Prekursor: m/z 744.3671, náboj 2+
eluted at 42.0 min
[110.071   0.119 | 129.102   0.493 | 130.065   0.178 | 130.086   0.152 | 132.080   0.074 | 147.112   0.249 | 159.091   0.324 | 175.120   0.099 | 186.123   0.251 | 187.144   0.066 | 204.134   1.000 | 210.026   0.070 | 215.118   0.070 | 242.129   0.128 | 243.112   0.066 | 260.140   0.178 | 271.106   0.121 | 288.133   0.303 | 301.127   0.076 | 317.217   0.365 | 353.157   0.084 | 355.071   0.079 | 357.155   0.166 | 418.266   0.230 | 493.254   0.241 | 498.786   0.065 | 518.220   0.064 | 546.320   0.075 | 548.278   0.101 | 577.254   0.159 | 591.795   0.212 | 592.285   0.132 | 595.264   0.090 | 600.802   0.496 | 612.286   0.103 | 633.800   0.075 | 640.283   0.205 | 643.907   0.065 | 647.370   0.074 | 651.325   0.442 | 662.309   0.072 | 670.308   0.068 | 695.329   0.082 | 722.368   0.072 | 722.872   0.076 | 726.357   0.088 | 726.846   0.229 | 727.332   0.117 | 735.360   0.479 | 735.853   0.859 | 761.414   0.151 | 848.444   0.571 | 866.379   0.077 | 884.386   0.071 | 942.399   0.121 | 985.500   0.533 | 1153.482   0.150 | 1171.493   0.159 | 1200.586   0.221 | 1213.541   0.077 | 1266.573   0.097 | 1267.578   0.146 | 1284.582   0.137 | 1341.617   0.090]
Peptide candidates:
#1 WTSQHSNTQTLGK, 0.99
Mods: none | Monoisotopic mass: 1486.7165 Da | Precursor mass error: +2.1 ppm | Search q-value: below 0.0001 | Neutral mass: 1486.720 Da
Fragment ions:
[110.071   0.119 "immonium H" | 129.102   0.493 "y(1)-H2O" | 130.065   0.178 "?" | 130.086   0.152 "y(1)-NH3" | 132.080   0.074 "?" | 147.112   0.249 "y(1)" | 159.091   0.324 "immonium W" | 175.120   0.099 "?" | 186.123   0.251 "y(2)-H2O" | 187.144   0.066 "?" | 204.134   1.000 "y(2)" | 210.026   0.070 "?" | 215.118   0.070 "?" | 242.129   0.128 "?" | 243.112   0.066 "?" | 260.140   0.178 "a(2)" | 271.106   0.121 "?" | 288.133   0.303 "b(2)" | 301.127   0.076 "?" | 317.217   0.365 "y(3)" | 353.157   0.084 "int. SQH" | 355.071   0.079 "?" | 357.155   0.166 "b(3)-H2O" | 418.266   0.230 "y(4)" | 493.254   0.241 "y(9)(2+)" | 498.786   0.065 "?" | 518.220   0.064 "?" | 546.320   0.075 "y(5)" | 548.278   0.101 "y(10)-H2O(2+)" | 577.254   0.159 "b(10)-H2O(2+)" | 591.795   0.212 "y(11)-H2O(2+)" | 592.285   0.132 "y(11)-NH3(2+)" | 595.264   0.090 "?" | 600.802   0.496 "y(11)(2+)" | 612.286   0.103 "a(5)" | 633.800   0.075 "b(11)-H2O(2+)" | 640.283   0.205 "b(5)" | 643.907   0.065 "?" | 647.370   0.074 "y(6)" | 651.325   0.442 "y(12)(2+)" | 662.309   0.072 "b(12)-H2O(2+)" | 670.308   0.068 "?" | 695.329   0.082 "?" | 722.368   0.072 "?" | 722.872   0.076 "?" | 726.357   0.088 "?" | 726.846   0.229 "?" | 727.332   0.117 "?" | 735.360   0.479 "precursor-H2O(2+)" | 735.853   0.859 "precursor-NH3(2+)" | 761.414   0.151 "y(7)" | 848.444   0.571 "y(8)" | 866.379   0.077 "?" | 884.386   0.071 "?" | 942.399   0.121 "b(8)" | 985.500   0.533 "y(9)" | 1153.482   0.150 "b(10)-H2O" | 1171.493   0.159 "b(10)" | 1200.586   0.221 "y(11)" | 1213.541   0.077 "?" | 1266.573   0.097 "b(11)-H2O" | 1267.578   0.146 "b(11)-NH3" | 1284.582   0.137 "b(11)" | 1341.617   0.090 "b(12)"]

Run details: Organisms in this study: Homo sapiens and Mus musculus. Enzymatic digestion was performed using trypsin. The data come from Q Exactive.